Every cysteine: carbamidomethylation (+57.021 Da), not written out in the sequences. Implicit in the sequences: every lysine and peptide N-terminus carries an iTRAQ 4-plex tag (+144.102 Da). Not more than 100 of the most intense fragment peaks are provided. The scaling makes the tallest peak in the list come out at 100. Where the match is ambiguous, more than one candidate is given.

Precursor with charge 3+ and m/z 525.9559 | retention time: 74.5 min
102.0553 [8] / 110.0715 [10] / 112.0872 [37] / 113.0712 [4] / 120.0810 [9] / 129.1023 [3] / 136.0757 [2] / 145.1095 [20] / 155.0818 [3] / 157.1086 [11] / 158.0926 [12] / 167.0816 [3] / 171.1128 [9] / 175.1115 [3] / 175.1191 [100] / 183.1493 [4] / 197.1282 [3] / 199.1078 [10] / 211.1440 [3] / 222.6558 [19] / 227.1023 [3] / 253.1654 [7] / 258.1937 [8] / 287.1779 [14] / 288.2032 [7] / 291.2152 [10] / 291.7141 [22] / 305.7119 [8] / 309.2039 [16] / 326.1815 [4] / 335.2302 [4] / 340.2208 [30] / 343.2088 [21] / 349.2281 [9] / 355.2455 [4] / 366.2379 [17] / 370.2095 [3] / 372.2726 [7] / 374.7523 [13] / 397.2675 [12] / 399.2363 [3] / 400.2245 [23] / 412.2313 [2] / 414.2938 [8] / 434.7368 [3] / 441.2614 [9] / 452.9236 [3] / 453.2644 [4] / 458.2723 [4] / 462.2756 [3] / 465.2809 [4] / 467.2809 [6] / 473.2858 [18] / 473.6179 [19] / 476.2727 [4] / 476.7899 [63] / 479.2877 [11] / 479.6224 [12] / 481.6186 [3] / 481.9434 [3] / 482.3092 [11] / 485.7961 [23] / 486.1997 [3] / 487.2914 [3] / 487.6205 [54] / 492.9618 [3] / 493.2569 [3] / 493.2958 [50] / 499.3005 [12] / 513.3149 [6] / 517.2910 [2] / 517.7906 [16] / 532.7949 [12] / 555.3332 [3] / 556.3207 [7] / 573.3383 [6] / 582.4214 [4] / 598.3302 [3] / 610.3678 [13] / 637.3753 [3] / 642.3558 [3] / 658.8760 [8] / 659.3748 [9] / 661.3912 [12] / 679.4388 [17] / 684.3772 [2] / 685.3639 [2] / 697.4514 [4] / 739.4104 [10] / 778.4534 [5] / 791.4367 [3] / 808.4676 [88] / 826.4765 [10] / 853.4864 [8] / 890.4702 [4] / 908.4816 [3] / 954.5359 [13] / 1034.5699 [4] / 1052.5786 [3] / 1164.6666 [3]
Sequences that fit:
  LRPVS[Phospho]PEEIRR, very high, 99%
Mods: phosphorylation on S5
Elemental formula: C62[13C]3H115N21[15N]O21P
Monoisotopic mass: 1574.8416 Da
Explained intensity: 38%
Cleavages seen: 7 of 10
Species: Mus musculus
Observed mass: 1574.846 Da
Residues whose order the peaks leave open: P3-V4, P6-E7, I9-R10
Annotated peaks: 175.12 = y1 | 493.30 = precursor-H3PO4+++ | 112.09 = imm R-NH3 | 340.22 = b5-H3PO4++ | 400.22 = y6++ | 145.11 = intact tag | 222.66 = y3++ | 679.44 = b5-H3PO4 | 517.79 = b8-H3PO4++ | 287.18 = y4++ | 158.09 = y1-NH3 | 397.27 = b2-NH3 | 532.79 = y9-H3PO4++ | 157.11 = y1-H2O | 414.29 = b2 | 258.19 = b1 | 305.71 = b4++ | 102.06 = imm E | 556.32 = y4-NH3 | 1034.57 = b8-H3PO4 | 493.26 = b7-H2O++ | 399.24 = EIR internal | 434.74 = y7-H3PO4++ | 555.33 = y4-H2O | 685.36 = y5-NH3 | 684.38 = y5-H2O

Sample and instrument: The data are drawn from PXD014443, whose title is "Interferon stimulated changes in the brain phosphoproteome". The sample originates from Mus musculus. Sample details: material: primary astrocytes; extract: singly phosphorylated peptides; fraction: 2. Enzyme: trypsin. Spectra from Q Exactive.